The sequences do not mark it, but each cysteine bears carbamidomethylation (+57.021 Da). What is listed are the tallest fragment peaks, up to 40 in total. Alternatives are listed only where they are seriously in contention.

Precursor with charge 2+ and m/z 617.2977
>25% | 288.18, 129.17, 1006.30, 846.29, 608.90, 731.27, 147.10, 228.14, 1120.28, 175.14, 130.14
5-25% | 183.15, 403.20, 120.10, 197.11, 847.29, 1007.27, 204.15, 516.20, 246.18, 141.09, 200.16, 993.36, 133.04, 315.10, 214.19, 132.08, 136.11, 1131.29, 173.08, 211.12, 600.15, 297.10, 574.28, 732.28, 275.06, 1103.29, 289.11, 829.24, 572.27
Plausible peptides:
  INCDNTLDLR (high, 99%)
Monoisotopic mass: 1232.5819 Da | Precursor mass error: -0.9 ppm | Matched intensity: 51% | Measured neutral mass: 1232.581 Da | Order taken from the database: N5-T6
Peaks accounted for: 175.14 [y1], 200.16 [a2], 211.12 [b2-NH3], 228.14 [b2], 288.18 [y2], 403.20 [y3], 516.20 [y4], 600.15 [b5-NH3 or y5-NH3], 731.27 [y6], 732.28 [y6 M+1], 829.24 [y7-NH3], 846.29 [y7], 847.29 [y7 M+1], 1006.30 [y8], 1007.27 [y8 M+1], 1103.29 [y9-NH3], 1120.28 [y9]

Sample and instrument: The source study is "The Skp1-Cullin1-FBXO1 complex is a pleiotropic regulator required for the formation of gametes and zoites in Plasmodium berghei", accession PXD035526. The sample originates from Plasmodium berghei anka. The sample: strain: ANKA; extract: anti-HA co-immunoprecipitation. Fragment tolerance: 0.5 m/z.